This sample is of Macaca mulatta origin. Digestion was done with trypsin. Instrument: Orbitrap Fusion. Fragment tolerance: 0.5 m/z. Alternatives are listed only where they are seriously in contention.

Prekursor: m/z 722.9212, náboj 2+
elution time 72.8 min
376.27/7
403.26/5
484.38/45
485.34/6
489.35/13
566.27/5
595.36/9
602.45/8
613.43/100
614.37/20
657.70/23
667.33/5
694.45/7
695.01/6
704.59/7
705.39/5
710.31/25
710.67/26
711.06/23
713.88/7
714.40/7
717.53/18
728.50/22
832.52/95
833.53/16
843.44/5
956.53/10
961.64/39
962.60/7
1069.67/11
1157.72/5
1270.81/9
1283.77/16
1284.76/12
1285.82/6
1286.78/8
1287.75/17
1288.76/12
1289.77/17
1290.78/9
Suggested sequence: (+304.21)-AILDDEPVIR, 0.99
Modifications: a TMTpro tag on the N-terminus
Theoretical neutral mass: 1443.8258 Da
Intensity explained: 65%
Cleavages seen: 8 of 9
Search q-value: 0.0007
Precursor neutral mass: 1443.828 Da
Termini: one end was not made by the enzyme
Order taken from the database: P7-V8
Assignments: b1 = 376.27, y4 = 484.38, y4 13C = 485.34, b2 = 489.35, y5-H2O = 595.36, b3 = 602.45, y5 = 613.43, y5 13C = 614.37, parent-H2O++ = 713.88, b4 = 717.53, y6 = 728.50, b5 = 832.52, b5 13C = 833.53, y7 = 843.44, y8 = 956.53, b6 = 961.64, b6 13C = 962.60, y9 = 1069.67, b8 = 1157.72, b9 = 1270.81